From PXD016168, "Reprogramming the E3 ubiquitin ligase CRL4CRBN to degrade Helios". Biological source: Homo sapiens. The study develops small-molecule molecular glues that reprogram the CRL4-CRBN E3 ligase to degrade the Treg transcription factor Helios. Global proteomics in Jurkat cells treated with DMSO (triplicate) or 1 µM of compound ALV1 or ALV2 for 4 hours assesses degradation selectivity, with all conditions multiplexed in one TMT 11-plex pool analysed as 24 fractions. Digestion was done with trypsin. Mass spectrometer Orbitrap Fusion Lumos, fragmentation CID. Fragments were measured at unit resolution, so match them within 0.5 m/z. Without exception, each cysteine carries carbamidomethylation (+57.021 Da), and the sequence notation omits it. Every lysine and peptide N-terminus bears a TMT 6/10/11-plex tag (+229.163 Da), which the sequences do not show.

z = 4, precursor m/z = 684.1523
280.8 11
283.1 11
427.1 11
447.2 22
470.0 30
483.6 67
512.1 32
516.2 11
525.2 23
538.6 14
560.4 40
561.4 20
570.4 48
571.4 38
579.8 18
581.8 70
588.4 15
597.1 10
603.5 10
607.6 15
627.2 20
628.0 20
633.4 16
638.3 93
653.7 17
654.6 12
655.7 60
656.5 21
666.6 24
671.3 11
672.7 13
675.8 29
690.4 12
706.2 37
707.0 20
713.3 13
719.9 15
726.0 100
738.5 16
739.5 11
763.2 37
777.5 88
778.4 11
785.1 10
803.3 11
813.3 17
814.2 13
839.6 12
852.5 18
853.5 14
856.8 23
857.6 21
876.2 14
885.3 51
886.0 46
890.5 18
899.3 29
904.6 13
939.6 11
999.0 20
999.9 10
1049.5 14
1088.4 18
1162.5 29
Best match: VLQPANLGSTLTPHHPPALPSK (prob. 0.99)
Formula: C119[13C]8H207N31[15N]2O33
Precursor error: +2.1 ppm
Share of listed intensity explained: 22%
Bonds covered: 11 of 21
Protein: Msx2-interacting protein (SPEN, Q96T58)
Precursor neutral mass: 2732.580 Da
Ion assignments:
560.4 → y3 +PSK
280.8 → y3^2
470.0 → y7^2
538.6 → y8^2 +H
706.2 → y11^2 +TPH
813.3 → y13^2 +TL
856.8 → y14^2 +S
885.3 → y15^2 +G
999.0 → y17^2 +NL
570.4 → b3 +VLQ
738.5 → b5 +PA
852.5 → b6 +N
713.3 → b12^2
561.4 → y3+i